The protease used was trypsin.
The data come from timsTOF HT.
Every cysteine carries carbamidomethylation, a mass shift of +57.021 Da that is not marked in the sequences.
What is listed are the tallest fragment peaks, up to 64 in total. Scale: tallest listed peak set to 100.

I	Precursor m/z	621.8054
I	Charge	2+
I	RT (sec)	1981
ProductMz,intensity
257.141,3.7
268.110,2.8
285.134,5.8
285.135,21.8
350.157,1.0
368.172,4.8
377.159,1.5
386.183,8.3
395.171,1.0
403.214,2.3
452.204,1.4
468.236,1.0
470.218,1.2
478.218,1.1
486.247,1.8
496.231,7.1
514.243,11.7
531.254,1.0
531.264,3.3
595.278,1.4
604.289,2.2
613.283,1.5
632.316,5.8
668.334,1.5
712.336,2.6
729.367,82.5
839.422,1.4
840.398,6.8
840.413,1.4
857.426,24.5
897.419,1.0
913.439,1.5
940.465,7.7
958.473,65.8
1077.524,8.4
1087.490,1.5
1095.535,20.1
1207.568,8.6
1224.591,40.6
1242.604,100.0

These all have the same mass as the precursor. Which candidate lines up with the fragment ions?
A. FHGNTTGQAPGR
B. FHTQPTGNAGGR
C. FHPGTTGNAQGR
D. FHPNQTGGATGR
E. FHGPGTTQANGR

Option B: FHTQPTGNAGGR.

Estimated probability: 99%
Explained peaks: parent (1242.604), y8 (729.367), y10 (958.473), y9 (857.426), b2 (285.135), y11 (1095.535), b4 (514.243), y11-H2O (1077.524), b3 (386.183), y10-H2O (940.465), b4-H2O (496.231), y9-NH3 (840.398), y7 (632.316), b3-H2O (368.172), a2 (257.141), y6 (531.264), b6 (712.336), a4 (486.247), y9-H2O (839.422)